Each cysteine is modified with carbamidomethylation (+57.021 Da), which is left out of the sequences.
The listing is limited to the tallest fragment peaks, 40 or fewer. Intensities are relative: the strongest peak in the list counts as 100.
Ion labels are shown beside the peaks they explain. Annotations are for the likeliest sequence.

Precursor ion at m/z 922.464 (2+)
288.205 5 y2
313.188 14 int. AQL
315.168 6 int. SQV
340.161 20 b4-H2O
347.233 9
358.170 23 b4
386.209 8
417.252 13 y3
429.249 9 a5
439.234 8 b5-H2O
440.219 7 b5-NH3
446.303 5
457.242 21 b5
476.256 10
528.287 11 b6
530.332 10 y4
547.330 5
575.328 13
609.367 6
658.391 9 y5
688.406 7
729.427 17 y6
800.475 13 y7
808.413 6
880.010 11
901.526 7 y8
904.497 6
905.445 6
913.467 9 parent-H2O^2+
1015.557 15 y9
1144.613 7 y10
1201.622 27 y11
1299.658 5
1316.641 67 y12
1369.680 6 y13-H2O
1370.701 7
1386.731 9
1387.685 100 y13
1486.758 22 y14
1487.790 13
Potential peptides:
#1 AASQVAN[+0.9840]GENTAAQLEIR	very strong, 99%
Monoisotopic mass: 1842.9072 Da | Explained intensity: 78% | Cleavages seen: 13 of 17 | Source protein: PEGA domain-containing protein (MXAN_5743, Q1D0E3) | Residues: 161-178 | Observed mass: 1842.913 Da

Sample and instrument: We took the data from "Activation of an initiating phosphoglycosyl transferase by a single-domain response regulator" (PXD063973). Origin (species): Myxococcus xanthus DK 1622. Sample conditions: strain: DK1622 background; material: cells. Protein cleavage by trypsin. Fragmentation by HCD; spectra measured on Orbitrap Exploris 480.